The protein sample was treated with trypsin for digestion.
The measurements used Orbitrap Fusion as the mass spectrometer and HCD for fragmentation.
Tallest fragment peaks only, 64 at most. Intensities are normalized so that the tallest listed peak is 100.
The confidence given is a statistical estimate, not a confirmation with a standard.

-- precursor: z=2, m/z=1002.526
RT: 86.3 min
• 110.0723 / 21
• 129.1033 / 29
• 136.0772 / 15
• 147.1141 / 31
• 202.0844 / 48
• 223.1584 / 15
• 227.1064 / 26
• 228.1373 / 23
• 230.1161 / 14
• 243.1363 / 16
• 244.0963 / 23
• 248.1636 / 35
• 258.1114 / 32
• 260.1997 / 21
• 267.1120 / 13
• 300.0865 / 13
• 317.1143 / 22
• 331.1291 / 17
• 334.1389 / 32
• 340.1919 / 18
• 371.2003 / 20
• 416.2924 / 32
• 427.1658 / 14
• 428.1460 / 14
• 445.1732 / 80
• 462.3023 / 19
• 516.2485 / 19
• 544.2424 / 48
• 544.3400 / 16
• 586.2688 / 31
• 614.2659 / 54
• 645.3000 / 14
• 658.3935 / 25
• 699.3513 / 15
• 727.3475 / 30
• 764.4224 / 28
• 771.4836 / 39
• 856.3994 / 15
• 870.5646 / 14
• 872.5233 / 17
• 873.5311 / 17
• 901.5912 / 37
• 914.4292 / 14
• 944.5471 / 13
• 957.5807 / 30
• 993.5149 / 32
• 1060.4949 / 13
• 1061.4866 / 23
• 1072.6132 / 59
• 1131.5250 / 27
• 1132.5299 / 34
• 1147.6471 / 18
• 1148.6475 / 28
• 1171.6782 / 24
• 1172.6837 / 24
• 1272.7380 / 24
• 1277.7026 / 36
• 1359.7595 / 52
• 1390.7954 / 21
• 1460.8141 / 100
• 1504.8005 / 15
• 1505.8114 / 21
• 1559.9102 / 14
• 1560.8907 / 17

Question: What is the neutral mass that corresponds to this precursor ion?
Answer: 2003.037 Da. Working: subtract the proton mass 1.00728 from the m/z, then multiply by 2.

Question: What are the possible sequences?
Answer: NSDQVTSTVDSVLNQGVLK (prob. 99%)

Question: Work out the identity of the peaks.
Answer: 147.1141 -> y1 | 260.1997 -> y2 | 416.2924 -> y4 | 658.3935 -> y6 | 771.4836 -> y7 | 870.5646 -> y8 | 957.5807 -> y9 | 1072.6132 -> y10 | 1171.6782 -> y11 | 1272.7380 -> y12 | 1359.7595 -> y13 | 1460.8141 -> y14 | 202.0844 -> b2 | 317.1143 -> b3 | 445.1732 -> b4 | 544.2424 -> b5 | 645.3000 -> b6 | 129.1033 -> y1-H2O | 300.0865 -> b3-NH3 | 427.1658 -> b4-H2O | 428.1460 -> b4-NH3 | 914.4292 -> b9-H2O | 516.2485 -> a5 | 993.5149 -> precursor-H2O++ | 228.1373 -> int. QV | 244.0963 -> int. DQ | 331.1291 -> int. SDQ | 1172.6837 -> y11 13C
Probably mixed in: AEFEHIEGFAPELATLTK/2 at m/z 1002.02, with 248.1636 -> y2 | 614.2659 -> b5 | 727.3475 -> b6 | 872.5233 -> y8 | 1131.5250 -> b10 | 1147.6471 -> y11